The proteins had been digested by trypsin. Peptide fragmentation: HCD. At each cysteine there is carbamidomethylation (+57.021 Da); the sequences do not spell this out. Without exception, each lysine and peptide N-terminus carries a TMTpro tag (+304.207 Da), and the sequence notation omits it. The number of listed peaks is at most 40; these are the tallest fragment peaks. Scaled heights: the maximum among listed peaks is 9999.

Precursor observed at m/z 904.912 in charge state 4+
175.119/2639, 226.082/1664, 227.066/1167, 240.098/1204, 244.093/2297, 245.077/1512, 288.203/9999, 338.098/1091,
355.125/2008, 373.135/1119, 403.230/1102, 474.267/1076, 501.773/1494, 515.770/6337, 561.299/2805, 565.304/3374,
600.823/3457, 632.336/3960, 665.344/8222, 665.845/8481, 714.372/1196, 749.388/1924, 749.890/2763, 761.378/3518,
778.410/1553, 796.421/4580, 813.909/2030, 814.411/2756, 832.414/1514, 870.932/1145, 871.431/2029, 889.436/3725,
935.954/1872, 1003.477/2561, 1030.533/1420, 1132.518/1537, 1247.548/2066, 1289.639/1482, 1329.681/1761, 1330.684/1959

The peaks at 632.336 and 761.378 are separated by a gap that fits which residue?
Delta = 129.042; match: glutamate (E) (residue mass 129.043).

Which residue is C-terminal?
Arginine, i.e. R.

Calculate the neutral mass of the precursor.
3615.619 Da; that is (m/z − 1.00728) times 4.

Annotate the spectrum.
175.119,y1
226.082,int. EN-H2O
227.066,int. DE-H2O
244.093,int. EN
245.077,int. DE
288.203,y2
355.125,int. ENE-H2O
373.135,int. ENE
403.230,y3
474.267,y4
515.770,b7^2
561.299,y5
565.304,b8^2
600.823,b9^2
632.336,y6
665.344,b10^2
665.845,b10^2 iso1
749.388,b12^2
749.890,b12^2 iso1
761.378,y7
778.410,b5-H2O
796.421,b5
813.909,b13^2
814.411,y8-H2O
832.414,y8
870.932,b14^2
871.431,y9-H2O
889.436,y9
1003.477,y10
1030.533,b7
1132.518,y11
1247.548,y12
1329.681,b10
1330.684,b10 iso1

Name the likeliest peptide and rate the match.
TAMSTPHVAEPAENEQDEQDENGAEASADLR
ID confidence: secure

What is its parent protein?
Moesin (MSN, P26038), residues 465 to 495.

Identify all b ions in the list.
b5, b7, b8, b9, b10, b12, b13 and b14.

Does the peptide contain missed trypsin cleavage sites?
No, none.

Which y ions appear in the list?
y1, y2, y3, y4, y5, y6, y7, y8, y9, y10, y11 and y12.